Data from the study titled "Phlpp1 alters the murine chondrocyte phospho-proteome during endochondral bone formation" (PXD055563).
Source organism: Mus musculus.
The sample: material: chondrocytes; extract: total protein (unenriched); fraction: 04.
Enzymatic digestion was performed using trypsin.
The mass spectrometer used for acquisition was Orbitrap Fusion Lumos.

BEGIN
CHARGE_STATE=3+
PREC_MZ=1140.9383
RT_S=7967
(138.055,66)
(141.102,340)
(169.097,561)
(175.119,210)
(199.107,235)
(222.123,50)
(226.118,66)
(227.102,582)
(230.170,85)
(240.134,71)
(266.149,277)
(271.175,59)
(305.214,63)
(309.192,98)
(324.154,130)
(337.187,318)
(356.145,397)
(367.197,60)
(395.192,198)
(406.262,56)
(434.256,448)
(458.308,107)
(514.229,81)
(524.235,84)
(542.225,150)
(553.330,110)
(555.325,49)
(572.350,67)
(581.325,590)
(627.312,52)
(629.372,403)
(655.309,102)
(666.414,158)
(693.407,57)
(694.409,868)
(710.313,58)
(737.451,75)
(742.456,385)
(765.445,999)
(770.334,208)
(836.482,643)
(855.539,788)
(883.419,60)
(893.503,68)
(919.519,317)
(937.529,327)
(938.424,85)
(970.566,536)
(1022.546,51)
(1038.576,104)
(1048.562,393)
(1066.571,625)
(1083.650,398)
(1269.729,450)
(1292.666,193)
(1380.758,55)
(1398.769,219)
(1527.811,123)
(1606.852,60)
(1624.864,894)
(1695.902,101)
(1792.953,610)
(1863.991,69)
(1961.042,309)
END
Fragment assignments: 765.45 = b4; 1624.86 = y14; 694.41 = b3; 855.54 = y8; 836.48 = b5; 1066.57 = b7; 1792.95 = y16; 581.33 = b2; 227.10 = int(EP); 169.10 = int(PA); 970.57 = y9; 1269.73 = y11; 434.26 = b1; 629.37 = y6; 1083.65 = y10; 356.15 = int(EPE); 1048.56 = b7-H2O; 742.46 = y7; 141.10 = int(PA-CO); 937.53 = b6; 337.19 = int(PAPA); 919.52 = b6-H2O; 1961.04 = y18; 266.15 = int(PAP); 199.11 = int(EP-CO); 1398.77 = y12; 175.12 = y1; 770.33 = int(PEEWLD); 395.19 = int(PEPA); 1292.67 = b9; 666.41 = a3; 542.23 = int(PEEW); 324.15 = int(PEP); 1527.81 = y13; 553.33 = a2; 458.31 = y4; 1038.58 = a7; 655.31 = int(PEEWL); 1695.90 = y15; 524.24 = int(PAPEE); 737.45 = a4; 240.13 = int(APA); 1863.99 = y17; 572.35 = y5; 305.21 = cleaved tag; 1606.85 = y14-H2O; 271.18 = y2-NH3; 710.31 = int(PAPEEW); 406.26 = a1; 1380.76 = y12-H2O; 555.33 = y5-NH3
Leading candidate: [TMTpro]-EFLAATEPEPAPAPAPEEWLDILGNGLLR, 99%
Mods: a TMTpro tag on the N-terminus; Formula: C151[13C]7H243N35[15N]2O47; Error: -0.2 ppm; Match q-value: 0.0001; Neutral mass: 3419.793 Da; Order not fixed by the main ion series: P8-E9, P10-A11, G26-L28